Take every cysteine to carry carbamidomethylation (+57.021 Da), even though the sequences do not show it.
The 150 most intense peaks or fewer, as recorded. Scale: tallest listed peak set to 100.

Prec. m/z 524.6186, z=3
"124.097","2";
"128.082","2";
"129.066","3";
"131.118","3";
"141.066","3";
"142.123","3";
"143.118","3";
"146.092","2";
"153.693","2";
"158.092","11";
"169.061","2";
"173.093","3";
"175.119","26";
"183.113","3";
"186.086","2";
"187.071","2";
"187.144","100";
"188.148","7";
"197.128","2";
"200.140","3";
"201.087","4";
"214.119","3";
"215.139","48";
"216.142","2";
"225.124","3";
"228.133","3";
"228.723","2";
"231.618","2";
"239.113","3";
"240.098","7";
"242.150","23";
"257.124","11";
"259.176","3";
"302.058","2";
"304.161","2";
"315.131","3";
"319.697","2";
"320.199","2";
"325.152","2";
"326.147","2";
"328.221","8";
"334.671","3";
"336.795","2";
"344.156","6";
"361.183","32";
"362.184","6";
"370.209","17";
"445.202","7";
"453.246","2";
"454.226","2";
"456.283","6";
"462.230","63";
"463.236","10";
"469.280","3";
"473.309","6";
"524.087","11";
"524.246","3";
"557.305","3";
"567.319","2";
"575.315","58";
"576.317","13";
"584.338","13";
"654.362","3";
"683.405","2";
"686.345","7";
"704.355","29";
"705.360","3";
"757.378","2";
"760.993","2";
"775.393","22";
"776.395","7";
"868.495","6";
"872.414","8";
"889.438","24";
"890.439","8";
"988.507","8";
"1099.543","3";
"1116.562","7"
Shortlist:
1. TIIQQVNAELTGER	0.99
Modified residues: none
Chemical formula: C66H114N20O24
Calculated monoisotopic mass: 1570.8315 Da
Error: +1.6 ppm
Bond coverage: 12 of 13
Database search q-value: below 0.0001
Protein: OmpH-like outer membrane protein (CCNA_01991, A0A0H3C992)
Location: 69-82
Protein's organism: Caulobacter vibrioides
Ions assigned: {"175.12": "y1", "304.16": "y2", "361.18": "y3", "462.23": "y4", "231.62": "y4^2+", "575.32": "y5", "704.36": "y6", "775.39": "y7", "889.44": "y8", "988.51": "y9", "1116.56": "y10", "215.14": "b2", "328.22": "b3", "456.28": "b4", "584.34": "b5", "683.41": "b6", "868.50": "b8", "158.09": "y1-NH3", "344.16": "y3-NH3", "445.20": "y4-NH3", "557.31": "y5-H2O", "686.35": "y6-H2O", "757.38": "y7-H2O", "872.41": "y8-NH3", "1099.54": "y10-NH3", "197.13": "b2-H2O", "567.32": "b5-NH3", "187.14": "a2", "169.06": "internal-GE-H2O", "173.09": "internal-AE-CO", "186.09": "internal-NA", "187.07": "internal-GE", "200.14": "internal-QV-CO", "201.09": "internal-AE", "214.12": "internal-VN", "228.13": "internal-QV", "242.15": "internal-IQ", "257.12": "internal-QQ", "315.13": "internal-NAE", "370.21": "internal-IQQ", "469.28": "internal-IQQV", "188.15": "a2 iso1", "216.14": "b2 iso1", "362.18": "y3 iso1", "463.24": "y4 iso1", "576.32": "y5 iso1", "705.36": "y6 iso1", "776.40": "y7 iso1", "890.44": "y8 iso1"}

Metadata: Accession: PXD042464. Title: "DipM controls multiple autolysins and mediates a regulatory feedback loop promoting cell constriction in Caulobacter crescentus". Source organism: Caulobacter vibrioides. Formaldehyde-crosslinked cells grown in M2G with xylose were lysed (French press, Triton X-100), anti-FLAG magnetic bead pull-down, on-bead trypsin digestion, C18 cleanup, LC-MS/MS on Q Exactive Plus. Conditions of this sample: strain: NA1000 derivative; material: cells; extract: anti-FLAG co-immunoprecipitation after formaldehyde crosslinking. The enzyme used for digestion was trypsin. The measurements used Q Exactive Plus as the mass spectrometer and HCD for fragmentation.